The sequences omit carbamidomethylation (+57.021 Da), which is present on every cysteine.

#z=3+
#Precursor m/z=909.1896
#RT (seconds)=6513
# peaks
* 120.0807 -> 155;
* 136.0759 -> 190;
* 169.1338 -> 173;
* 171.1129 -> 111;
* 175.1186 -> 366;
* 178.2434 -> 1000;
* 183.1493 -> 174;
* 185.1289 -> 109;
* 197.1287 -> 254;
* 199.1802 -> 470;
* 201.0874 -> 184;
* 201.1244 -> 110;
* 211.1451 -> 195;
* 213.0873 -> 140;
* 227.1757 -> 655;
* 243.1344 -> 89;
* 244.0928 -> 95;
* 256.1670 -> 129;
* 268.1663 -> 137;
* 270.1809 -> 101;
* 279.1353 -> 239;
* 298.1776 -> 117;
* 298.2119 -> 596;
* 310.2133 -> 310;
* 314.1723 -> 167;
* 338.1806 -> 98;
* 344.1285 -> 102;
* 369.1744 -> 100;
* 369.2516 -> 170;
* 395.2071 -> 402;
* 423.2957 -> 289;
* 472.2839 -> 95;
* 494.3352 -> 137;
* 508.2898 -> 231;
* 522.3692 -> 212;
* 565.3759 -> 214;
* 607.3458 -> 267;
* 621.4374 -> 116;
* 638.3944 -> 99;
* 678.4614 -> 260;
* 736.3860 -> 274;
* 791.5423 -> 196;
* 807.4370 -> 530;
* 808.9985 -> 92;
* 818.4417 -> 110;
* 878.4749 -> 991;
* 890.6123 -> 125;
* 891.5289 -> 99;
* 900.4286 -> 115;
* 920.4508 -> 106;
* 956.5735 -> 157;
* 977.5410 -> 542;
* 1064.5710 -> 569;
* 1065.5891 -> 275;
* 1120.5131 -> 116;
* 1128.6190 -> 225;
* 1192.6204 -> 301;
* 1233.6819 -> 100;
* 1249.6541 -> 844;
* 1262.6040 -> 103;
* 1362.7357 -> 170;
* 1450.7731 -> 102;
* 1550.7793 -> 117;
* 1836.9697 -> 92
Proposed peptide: LLAAPVLLVVDATSLGQSVAAEVLGYR (99%)
Formula: C124H209N31O37; Error: +1.6 ppm; Explained intensity: 70%; Bond coverage: 20 of 26; Stretches of unproven order: P5-V6, V10-S14
Matched peaks: immonium Y at 136.0759 | PV-CO internal at 169.1338 | LG internal at 171.1129 | y1 at 175.1186 | LA internal at 185.1289 | PV internal at 197.1287 | a2 at 199.1802 | AE internal at 201.0874 | SL internal at 201.1244 | b2 at 227.1757 | LAA internal at 256.1670 | APV internal at 268.1663 | VLG internal at 270.1809 | b3 at 298.2119 | PVL internal at 310.2133 | VVD internal at 314.1723 | y2 at 338.1806 | b4 at 369.2516 | y3 at 395.2071 | PVLL internal at 423.2957 | y4 at 508.2898 | PVLLV internal at 522.3692 | b6 at 565.3759 | y5 at 607.3458 | PVLLVV internal at 621.4374 | b7 at 678.4614 | y6 at 736.3860 | b8 at 791.5423 | y7 at 807.4370 | y8 at 878.4749 | b9 at 890.6123 | y9 at 977.5410 | y10 at 1064.5710 | y11 at 1192.6204 | y12 at 1249.6541 | y13 at 1362.7357

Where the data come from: Taxon: Moorella thermoacetica ATCC 39073. The sample: strain: ATCC 39073. The protein sample was treated with trypsin for digestion. Mass spectrometer Orbitrap Fusion Lumos, fragmentation HCD.